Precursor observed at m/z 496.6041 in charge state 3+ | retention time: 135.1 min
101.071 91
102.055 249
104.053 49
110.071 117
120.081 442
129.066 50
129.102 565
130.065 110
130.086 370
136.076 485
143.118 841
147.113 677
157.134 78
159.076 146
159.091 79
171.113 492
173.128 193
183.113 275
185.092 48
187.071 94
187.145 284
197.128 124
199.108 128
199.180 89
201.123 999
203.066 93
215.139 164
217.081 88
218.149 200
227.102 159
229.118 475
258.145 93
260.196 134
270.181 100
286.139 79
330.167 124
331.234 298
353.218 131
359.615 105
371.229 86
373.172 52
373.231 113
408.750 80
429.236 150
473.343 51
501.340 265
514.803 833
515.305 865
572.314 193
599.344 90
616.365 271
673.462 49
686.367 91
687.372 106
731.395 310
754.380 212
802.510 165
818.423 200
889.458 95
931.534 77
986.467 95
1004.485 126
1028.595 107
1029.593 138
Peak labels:
147.113  y1 +K
218.149  y2 +A
331.234  y3 +L
501.340  y5 +GI
616.365  y6 +D
731.395  y7 +D
818.423  y8 +S
889.458  y9 +A
1004.485  y10 +D
171.113  b2 +AV
270.181  b3 +V
371.229  b4 +T
599.344  b6 +LD
129.102  y1-H2O
130.086  y1-NH3
201.123  y2-NH3
986.467  y10-H2O
353.218  b4-H2O
143.118  a2
286.139  int. DGI
330.167  int. TLD
429.236  int. VTLD
Candidates:
1. AVVTLDASDDGILAK: 99%
Formula: C64H110N16O24; Error: +1.7 ppm; Share of listed intensity explained: 46%; Cleavages seen: 12 of 14; Measured neutral mass: 1486.790 Da

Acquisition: Sample origin: Homo sapiens. The sample: material: colorectal tissue, microdissected cells (FFPE); clinical group: cancer. Enzymatic digestion was performed using trypsin. The data were collected using HCD fragmentation.